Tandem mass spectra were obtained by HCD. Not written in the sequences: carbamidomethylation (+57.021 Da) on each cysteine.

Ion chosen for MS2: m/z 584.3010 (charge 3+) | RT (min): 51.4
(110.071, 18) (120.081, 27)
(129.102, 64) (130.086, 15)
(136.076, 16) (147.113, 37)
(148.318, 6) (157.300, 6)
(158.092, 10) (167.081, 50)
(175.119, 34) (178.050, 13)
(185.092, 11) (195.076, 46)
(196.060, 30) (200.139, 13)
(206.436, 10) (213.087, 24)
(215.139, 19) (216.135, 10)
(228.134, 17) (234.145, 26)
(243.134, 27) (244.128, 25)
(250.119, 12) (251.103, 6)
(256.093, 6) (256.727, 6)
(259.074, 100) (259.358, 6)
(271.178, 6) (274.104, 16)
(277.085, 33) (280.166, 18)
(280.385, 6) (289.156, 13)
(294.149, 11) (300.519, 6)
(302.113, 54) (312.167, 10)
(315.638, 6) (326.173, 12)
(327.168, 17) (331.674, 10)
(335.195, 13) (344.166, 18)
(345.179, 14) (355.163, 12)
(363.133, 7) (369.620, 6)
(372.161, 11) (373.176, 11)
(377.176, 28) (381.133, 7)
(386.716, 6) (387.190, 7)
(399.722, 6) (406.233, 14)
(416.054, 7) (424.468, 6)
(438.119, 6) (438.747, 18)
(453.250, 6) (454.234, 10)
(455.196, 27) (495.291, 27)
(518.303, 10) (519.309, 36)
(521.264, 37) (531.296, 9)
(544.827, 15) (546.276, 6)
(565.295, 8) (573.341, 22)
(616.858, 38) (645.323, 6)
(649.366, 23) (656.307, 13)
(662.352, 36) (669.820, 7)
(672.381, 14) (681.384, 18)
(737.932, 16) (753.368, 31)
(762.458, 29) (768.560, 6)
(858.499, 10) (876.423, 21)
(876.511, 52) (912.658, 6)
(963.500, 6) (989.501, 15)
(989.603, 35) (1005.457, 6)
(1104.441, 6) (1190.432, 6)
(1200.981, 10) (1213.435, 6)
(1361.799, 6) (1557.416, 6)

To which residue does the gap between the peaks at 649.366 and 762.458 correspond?
A difference of 113.092 is observed; it matches leucine or isoleucine (L/I), residue mass 113.084.

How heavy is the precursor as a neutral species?
1749.881 Da = 3 × (m/z − 1.00728).

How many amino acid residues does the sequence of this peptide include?
It contains 16 residues.

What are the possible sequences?
1. EM(ox)IESGVINLKDATSK - 0.99

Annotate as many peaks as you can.
y1-H2O at 129.102 | y1-NH3 at 130.086 | y1 at 147.113 | b2-CH4SO at 213.087 | y2-H2O at 216.135 | y2 at 234.145 | b2-H2O at 259.074 | ESG internal at 274.104 | b2 at 277.085 | b3-CH4SO at 326.173 | y3 at 335.195 | b3-H2O at 372.161 | ESGV internal at 373.176 | IESG internal at 387.190 | y4 at 406.233 | y8^2+ at 438.747 | y9^2+ at 495.291 | y5 at 521.264 | y10^2+ at 544.827 | y11^2+ at 573.341 | y12^2+ at 616.858 | y6 at 649.366 | y13-H2O^2+ at 672.381 | y13^2+ at 681.384 | y7 at 762.458

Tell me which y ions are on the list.
y1, y2, y3, y4, y5, y6, y7, y8, y9, y10, y11, y12 and y13.

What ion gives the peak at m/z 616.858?
The ion observed at m/z 616.858 is y12^2+. It represents the last 12 residues (SGVINLKDATSK), charge 2+.

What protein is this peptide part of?
ATP synthase F(1) complex subunit beta, mitochondrial (ATP5F1B, P06576), residues 249 to 264.

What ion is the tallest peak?
m/z: 259.074 | Ion: b2-H2O | Description: the first 2 residues (EM), charge 1+ after loss of water